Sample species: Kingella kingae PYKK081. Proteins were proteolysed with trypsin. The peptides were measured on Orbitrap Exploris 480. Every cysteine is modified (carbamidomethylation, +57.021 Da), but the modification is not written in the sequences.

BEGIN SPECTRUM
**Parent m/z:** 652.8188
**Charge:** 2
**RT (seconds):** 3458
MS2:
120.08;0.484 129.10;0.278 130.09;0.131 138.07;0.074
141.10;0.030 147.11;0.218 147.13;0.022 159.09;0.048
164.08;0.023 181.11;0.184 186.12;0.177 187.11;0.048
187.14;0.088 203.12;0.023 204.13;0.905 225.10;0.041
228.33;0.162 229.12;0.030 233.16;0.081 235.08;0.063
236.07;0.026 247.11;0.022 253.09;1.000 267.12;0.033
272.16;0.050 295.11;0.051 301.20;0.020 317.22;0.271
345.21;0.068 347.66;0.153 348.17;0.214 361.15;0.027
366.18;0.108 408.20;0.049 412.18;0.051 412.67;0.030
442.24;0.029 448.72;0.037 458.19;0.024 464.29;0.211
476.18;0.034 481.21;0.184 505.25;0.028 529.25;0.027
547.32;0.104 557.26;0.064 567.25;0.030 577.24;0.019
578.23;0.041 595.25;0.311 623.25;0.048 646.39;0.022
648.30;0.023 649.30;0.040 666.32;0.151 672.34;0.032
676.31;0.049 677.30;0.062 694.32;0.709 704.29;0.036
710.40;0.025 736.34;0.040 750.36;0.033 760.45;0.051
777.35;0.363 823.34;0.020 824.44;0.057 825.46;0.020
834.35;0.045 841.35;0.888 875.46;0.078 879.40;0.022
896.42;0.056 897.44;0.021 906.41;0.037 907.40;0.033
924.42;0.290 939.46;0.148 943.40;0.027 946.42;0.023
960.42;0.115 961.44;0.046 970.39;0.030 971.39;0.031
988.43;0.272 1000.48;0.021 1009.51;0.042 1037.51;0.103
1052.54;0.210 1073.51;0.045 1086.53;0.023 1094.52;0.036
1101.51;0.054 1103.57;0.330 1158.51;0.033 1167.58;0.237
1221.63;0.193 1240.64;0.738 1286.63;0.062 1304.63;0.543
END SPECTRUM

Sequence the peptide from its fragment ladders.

Neutral precursor mass: 1303.623 Da, from m/z 652.8188 at charge 2+.

y-ion series, C-terminus onward, starting at 19.018 (water plus a proton):
y1 147.11: +128.09 = K
y2 204.13: +57.02 = G
y3 317.22: +113.09 = L/I
y4 464.29: +147.07 = F
y6 710.40: +246.11 = possibly M(+15.99) + V (order not shown)
y7 824.44: +114.04 = N
y8 939.46: +115.02 = D
y9 1052.54: +113.08 = L/I
y10 1167.58: +115.04 = D
Gap between the last y ion and the whole peptide (MH+): 137.05 = H

b series, read from the N-terminus, starting from a proton (1.007):
b2 253.09: +252.08 = possibly D + H (order not shown)
b3 366.18: +113.09 = L/I
b4 481.21: +115.03 = D
b5 595.25: +114.04 = N
b6 694.32: +99.07 = V
b7 841.35: +147.03 = M(+15.99)
b8 988.43: +147.08 = F
b9 1101.51: +113.08 = L/I
From the last b ion up to MH+ less water: 185.11 = possibly G + K (order not shown)

The peptide that matches is HDLDNVM(ox)FIGK, with a calculated mass of 1303.623 Da. The steps do not tell L from I, so the letters chosen there are not shown by the ladders.

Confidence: confident
Identified fragments: 120.08 is immonium F, 129.10 is y(1)-H2O, 130.09 is y(1)-NH3, 147.11 is y(1), 186.12 is y(2)-H2O, 187.11 is y(2)-NH3, 204.13 is y(2), 225.10 is a(2), 229.12 is DL internal, 235.08 is b(2)-H2O, 247.11 is VM(ox) internal, 253.09 is b(2), 267.12 is M(ox)F-CO internal, 295.11 is M(ox)F internal, 317.22 is y(3), 347.66 is b(6)++, 348.17 is b(3)-H2O, 361.15 is NVM(ox) internal, 366.18 is b(3), 408.20 is M(ox)FI internal, 412.18 is b(7)-H2O++, 412.67 is b(7)-NH3++, 458.19 is DLDN internal, 464.29 is y(4), 476.18 is DNVM(ox) internal, 481.21 is b(4), 547.32 is y(5)-CH4SO, 567.25 is a(5), 595.25 is b(5), 646.39 is y(6)-CH4SO, 666.32 is a(6), 676.31 is b(6)-H2O, 677.30 is b(6)-NH3, 694.32 is b(6), 710.40 is y(6), 777.35 is b(7)-CH4SO, 823.34 is b(7)-H2O, 824.44 is y(7), 841.35 is b(7), 875.46 is y(8)-CH4SO, 924.42 is b(8)-CH4SO, 939.46 is y(8), 960.42 is a(8), 971.39 is b(8)-NH3, 988.43 is b(8), 1037.51 is b(9)-CH4SO, 1052.54 is y(9), 1073.51 is a(9), 1094.52 is b(10)-CH4SO, 1101.51 is b(9), 1167.58 is y(10), 1304.63 is precursor